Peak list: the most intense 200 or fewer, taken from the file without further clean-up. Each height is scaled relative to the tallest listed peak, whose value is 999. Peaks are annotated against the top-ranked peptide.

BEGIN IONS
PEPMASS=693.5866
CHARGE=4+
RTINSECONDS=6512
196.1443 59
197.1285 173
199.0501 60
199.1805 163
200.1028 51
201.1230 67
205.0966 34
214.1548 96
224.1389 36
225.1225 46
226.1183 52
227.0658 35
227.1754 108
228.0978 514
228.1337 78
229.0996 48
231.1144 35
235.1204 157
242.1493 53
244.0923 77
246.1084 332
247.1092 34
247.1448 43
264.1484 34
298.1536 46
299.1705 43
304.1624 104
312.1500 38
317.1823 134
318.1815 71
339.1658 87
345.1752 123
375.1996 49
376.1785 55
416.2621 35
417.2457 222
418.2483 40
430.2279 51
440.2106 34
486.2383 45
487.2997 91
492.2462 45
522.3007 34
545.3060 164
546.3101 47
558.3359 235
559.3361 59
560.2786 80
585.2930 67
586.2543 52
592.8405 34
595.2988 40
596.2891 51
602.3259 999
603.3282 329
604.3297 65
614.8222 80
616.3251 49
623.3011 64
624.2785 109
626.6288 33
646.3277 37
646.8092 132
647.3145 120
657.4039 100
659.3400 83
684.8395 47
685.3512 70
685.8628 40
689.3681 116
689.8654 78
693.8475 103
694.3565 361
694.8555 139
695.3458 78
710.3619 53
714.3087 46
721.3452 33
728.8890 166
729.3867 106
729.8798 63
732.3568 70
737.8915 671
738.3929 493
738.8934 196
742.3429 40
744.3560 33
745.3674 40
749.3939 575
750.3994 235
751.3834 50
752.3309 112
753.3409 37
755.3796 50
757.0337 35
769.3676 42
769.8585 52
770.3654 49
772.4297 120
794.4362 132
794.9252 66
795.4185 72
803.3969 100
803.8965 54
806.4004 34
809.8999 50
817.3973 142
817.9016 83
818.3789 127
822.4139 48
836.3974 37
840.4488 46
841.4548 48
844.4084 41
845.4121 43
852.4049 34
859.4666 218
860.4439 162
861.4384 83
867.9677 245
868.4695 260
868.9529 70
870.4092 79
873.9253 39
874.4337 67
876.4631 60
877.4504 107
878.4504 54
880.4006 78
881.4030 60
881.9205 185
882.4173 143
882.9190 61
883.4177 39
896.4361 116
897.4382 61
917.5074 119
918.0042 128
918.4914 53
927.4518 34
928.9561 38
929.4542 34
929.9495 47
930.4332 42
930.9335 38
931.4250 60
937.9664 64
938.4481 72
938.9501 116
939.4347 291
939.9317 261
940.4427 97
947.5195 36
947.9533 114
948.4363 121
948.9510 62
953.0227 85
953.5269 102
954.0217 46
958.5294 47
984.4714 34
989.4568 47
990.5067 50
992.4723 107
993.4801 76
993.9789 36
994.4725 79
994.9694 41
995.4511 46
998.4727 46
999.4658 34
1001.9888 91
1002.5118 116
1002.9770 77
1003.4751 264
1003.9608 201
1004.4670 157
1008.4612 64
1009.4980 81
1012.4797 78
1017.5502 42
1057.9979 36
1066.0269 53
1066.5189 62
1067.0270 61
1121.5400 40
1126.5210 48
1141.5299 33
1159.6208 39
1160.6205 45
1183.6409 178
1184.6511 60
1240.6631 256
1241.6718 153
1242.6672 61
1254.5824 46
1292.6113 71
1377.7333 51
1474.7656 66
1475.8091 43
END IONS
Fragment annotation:
y2	304.1624
y3	417.2457
y4	545.3060
y5	602.3259
y6	749.3939
y6^2	375.1996
y7	877.4504
y8	992.4723
y9	1121.5400
y13^2	809.8999
y14^2	873.9253
y15^2	937.9664
y16^2	1001.9888
y17^2	1066.0269
b2	242.1493
b6	769.3676
b15^2	947.9533
y4-H2O^2	264.1484
y5-NH3	585.2930
y6-NH3	732.3568
y7-H2O^2	430.2279
y15-H2O^2	928.9561
b2-H2O	224.1389
b2-NH3	225.1225
b3-H2O	339.1658
b4-H2O	486.2383
b5-H2O	623.3011
b5-NH3	624.2785
b5-H2O^2	312.1500
b6-NH3	752.3309
b6-H2O^2	376.1785
b7-NH3	880.4006
b7-H2O^2	440.2106
b8-NH3	1008.4612
b10-NH3	1292.6113
b10-H2O^2	646.3277
b10-NH3^2	646.8092
b11-NH3^2	695.3458
b13-NH3^2	817.3973
b14-NH3^2	881.9205
b15-H2O^2	938.9501
b15-NH3^2	939.4347
b16-H2O^2	1002.9770
b16-NH3^2	1003.4751
a2	214.1548
int GQL	299.1705
int PPFED	586.2543
int PPFEDQ	714.3087
y3 isotope	418.2483
y4 isotope	546.3101
y5 isotope	603.3282
y5 2nd isotope	604.3297
b10-NH3^2 isotope	647.3145
y6 isotope	750.3994
b6-NH3 isotope	753.3409
b13-NH3^2 isotope	817.9016
y14^2 isotope	874.4337
y7 isotope	878.4504
b7-NH3 isotope	881.4030
b14-NH3^2 isotope	882.4173
b14-NH3^2 2nd isotope	882.9190
b14-NH3^2 3rd isotope	883.4177
y15-H2O^2 isotope	929.4542
y15-H2O^2 2nd isotope	929.9495
b15-NH3^2 isotope	939.9317
y8 isotope	993.4801
Proposed peptide: QLDFHQQQQRPPFEDQFGQLER (prob. 99%)
Modified residues: none; Elemental formula: C122H179N37O38; Error: -1.4 ppm; Intensity explained: 37%; Bonds covered: 14 of 21; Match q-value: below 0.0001; Observed mass: 2770.317 Da; Order not shown by the fragments: Q1-L2, D3-H5, R10-F13, E21-R22

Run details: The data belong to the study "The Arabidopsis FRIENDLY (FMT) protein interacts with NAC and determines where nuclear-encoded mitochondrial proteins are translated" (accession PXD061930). The sample material stems from Arabidopsis thaliana. The study asks which proteins are near the Arabidopsis FRIENDLY (FMT) protein during translation, using TurboID proximity labelling. Seedlings expressing Turbo-FMT or the Turbo-YFP control were labelled with biotin, with or without prior cycloheximide to block translation. Biotinylated proteins were purified and identified by LC-MS/MS. Experimental condition: material: seedlings; time: 8 days growth, 6 h biotin labelling; medium: liquid medium; extract: streptavidin-purified biotinylated proteins, on-bead trypsin digest. Digestion protease: trypsin. The experiment used Q Exactive Plus as its mass spectrometer.